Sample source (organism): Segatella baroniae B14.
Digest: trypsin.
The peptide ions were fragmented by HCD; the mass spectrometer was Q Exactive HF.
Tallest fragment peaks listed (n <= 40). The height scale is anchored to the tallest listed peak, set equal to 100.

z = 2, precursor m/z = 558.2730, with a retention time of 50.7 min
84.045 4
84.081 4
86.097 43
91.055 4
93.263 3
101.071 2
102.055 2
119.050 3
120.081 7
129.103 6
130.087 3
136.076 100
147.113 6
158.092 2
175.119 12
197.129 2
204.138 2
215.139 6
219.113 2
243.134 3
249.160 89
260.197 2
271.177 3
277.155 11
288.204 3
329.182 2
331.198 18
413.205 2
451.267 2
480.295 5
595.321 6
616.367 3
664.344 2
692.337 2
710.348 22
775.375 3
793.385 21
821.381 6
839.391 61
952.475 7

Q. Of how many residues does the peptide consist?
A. 9 residues.

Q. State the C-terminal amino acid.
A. Residue: arginine (R).

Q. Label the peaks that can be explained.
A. 175.119 = y1+ +R | 288.204 = y2+ +L | 451.267 = y3+ +Y | 595.321 = y5+ +GS | 710.348 = y6+ +S(fo) | 839.391 = y7+ +E | 952.475 = y8+ +I | 277.155 = b2+ +YI | 158.092 = y1-NH3+ | 271.177 = y2-NH3+ | 692.337 = y6-H2O+ | 821.381 = y7-H2O+ | 249.160 = a2+ | 215.139 = int(IE-CO) | 243.134 = int(IE) | 84.045 = immonium E-H2O | 86.097 = immonium L/I | 102.055 = immonium E | 136.076 = immonium Y

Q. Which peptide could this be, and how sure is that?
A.
1. YIES(fo)GSYLR (prob. 90%)